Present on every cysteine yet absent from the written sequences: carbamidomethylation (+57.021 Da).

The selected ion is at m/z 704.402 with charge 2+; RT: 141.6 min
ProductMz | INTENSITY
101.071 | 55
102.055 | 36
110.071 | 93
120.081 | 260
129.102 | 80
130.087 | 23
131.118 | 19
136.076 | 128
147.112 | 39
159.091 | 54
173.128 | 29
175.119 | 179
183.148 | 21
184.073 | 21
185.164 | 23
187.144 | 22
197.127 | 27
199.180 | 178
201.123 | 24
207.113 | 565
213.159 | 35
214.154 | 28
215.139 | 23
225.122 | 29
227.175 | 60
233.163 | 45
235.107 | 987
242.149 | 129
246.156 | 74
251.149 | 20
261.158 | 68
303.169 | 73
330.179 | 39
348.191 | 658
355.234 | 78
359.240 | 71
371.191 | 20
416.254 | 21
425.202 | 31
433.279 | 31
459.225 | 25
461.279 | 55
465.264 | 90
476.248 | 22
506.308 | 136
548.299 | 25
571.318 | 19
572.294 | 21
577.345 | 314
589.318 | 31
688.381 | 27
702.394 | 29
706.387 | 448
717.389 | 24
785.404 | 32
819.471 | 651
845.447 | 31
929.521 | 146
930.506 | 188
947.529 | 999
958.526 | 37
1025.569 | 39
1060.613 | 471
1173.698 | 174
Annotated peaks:
- 175.119: y1 +R
- 246.156: y2 +A
- 359.240: y3 +L
- 506.308: y4 +F
- 577.345: y5 +A
- 706.387: y6 +E
- 819.471: y7 +L
- 947.529: y8 +Q
- 1060.613: y9 +I
- 1173.698: y10 +L
- 235.107: b2 +SF
- 348.191: b3 +L
- 461.279: b4 +I
- 688.381: y6-H2O
- 929.521: y8-H2O
- 930.506: y8-NH3
- 465.264: y8-H2O²⁺
- 330.179: b3-H2O
- 571.318: b5-H2O
- 207.113: a2
- 433.279: a4
- 199.180: internal LI-CO
- 214.154: internal IQ-CO
- 227.175: internal LI
- 233.163: internal FL-CO
- 242.149: internal IQ
- 261.158: internal FL
- 355.234: internal LIQ
- 371.191: internal QLE
- 101.071: imm. Q
- 102.055: imm. E
- 120.081: imm. F
Sequences that fit:
#1 SFLIQLEAFLAR, probability 0.99
Modified residues: none
Molecular formula: C67H106N16O17
Theoretical neutral mass: 1406.7922 Da
Protein: Protrudin (Zfyve27, Q3TXX3)
Location: 156-167
Protein's organism: Mus musculus
Measured neutral mass: 1406.789 Da
Order taken from the database: S1-F2

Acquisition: The specimen is from Mus musculus. Recorded for this sample: genotype: wild type; material: intestine; extract: integral membrane fraction (carbonate-extracted); time: adult. Proteins were cut into peptides with trypsin.